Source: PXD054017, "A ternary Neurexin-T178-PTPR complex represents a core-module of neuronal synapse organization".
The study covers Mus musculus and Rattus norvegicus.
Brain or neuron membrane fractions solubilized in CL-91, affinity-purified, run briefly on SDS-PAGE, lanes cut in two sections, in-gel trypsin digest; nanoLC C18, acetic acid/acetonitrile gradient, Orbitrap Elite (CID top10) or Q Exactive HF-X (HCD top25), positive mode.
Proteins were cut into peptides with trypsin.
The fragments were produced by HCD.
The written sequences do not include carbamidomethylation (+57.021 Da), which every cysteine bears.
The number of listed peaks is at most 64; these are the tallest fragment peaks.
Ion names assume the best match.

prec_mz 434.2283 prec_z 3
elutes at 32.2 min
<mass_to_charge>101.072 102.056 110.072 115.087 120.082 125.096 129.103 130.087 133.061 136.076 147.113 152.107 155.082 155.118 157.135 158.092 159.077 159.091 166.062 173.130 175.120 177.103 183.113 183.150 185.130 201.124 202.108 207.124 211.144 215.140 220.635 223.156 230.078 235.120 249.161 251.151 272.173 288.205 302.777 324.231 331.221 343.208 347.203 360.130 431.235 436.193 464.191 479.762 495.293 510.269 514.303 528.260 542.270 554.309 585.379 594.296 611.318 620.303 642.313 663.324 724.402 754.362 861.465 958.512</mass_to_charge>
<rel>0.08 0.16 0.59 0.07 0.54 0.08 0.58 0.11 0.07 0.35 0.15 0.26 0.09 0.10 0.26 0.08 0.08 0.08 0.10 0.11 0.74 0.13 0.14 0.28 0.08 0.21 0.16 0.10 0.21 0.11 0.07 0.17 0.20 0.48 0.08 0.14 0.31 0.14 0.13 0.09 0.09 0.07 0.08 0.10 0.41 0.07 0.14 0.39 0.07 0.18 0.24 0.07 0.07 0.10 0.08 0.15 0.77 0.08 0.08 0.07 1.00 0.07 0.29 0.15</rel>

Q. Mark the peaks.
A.
m/z 175.120: y1+ +R
m/z 347.203: y3+ +TA
m/z 510.269: y4+ +Y
m/z 611.318: y5+ +T
m/z 724.402: y6+ +I
m/z 861.465: y7+ +H
m/z 431.235: y7++
m/z 958.512: y8+ +P
m/z 479.762: y8++
m/z 594.296: y10++ +DN
m/z 528.260: b9++
m/z 158.092: y1-NH3+
m/z 201.124: a2+
m/z 207.124: internal PH-CO
m/z 215.140: internal IT
m/z 223.156: internal HI-CO
m/z 230.078: internal DN
m/z 235.120: internal PH
m/z 251.151: internal HI
m/z 464.191: internal DNPH
m/z 110.072: imm(H)
m/z 136.076: imm(Y)

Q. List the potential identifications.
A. IDNPHITYTAR, probability 0.99

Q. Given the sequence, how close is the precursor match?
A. The calculated m/z equals 434.2263; accordingly, the error equals +4.5 ppm.

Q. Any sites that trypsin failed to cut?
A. No, none.

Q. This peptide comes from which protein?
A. Leucine-rich repeat neuronal protein 1 (Lrrn1, Q61809, Mus musculus), residues 563 to 573; it is shared, with other genes numbering 1.

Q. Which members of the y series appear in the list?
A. y1, y3, y4, y5, y6, y7, y8 and y10.